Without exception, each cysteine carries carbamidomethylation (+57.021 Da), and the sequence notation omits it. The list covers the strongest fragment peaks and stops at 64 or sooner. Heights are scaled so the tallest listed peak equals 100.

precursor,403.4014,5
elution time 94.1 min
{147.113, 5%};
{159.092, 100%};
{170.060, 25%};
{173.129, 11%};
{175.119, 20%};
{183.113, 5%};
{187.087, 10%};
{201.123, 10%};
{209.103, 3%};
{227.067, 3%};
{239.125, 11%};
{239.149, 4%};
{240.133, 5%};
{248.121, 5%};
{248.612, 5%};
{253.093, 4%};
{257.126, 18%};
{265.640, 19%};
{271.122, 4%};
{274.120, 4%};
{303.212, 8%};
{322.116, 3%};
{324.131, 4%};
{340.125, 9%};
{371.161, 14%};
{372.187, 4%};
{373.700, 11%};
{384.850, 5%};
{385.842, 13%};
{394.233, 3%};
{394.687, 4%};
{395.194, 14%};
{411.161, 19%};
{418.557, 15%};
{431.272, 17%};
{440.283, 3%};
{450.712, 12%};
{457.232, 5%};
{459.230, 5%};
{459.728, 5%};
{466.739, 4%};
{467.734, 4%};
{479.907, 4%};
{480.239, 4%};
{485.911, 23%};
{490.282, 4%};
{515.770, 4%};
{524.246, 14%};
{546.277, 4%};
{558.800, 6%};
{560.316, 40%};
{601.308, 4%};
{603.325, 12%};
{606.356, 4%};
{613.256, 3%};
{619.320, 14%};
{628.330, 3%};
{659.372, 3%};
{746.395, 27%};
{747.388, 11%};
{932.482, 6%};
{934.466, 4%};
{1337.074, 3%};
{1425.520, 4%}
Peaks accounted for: 159.092 [Imm-W]; 560.316 [y4]; 746.395 [y5]; 485.911 [y11^3+]; 175.119 [y1]; 411.161 [int SDHA]; 431.272 [y3]; 418.557 [y9^3+]; 373.700 [y5^2+]; 340.125 [int SDH]; 303.212 [y2]; 558.800 [y8^2+]; 932.482 [y6]; 240.133 [b2-NH3]; 253.093 [int DH]; 372.187 [b3]; 239.149 [b2-H2O]; 466.739 [y6^2+]; 324.131 [int DHA]; 271.122 [b4-NH3^2+]; 274.120 [int WS]; 209.103 [int HA]; 322.116 [int SDH-H2O]
Peptide: KQDWSDHAIWWEQKR
ID confidence: confident
Modifications: none
Chemical formula: C92H129N27O25
Precursor mass error: +2.6 ppm
Intensity explained: 52%
Protein match: Fermitin family homolog 3 (FERMT3, Q86UX7)
Measured neutral mass: 2011.971 Da
Order not fixed by the main ion series: K1-D3, S5-D6, A8-I9

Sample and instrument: The sample material stems from Homo sapiens. Peptides were generated by digestion with trypsin. Precursor fragmentation: HCD.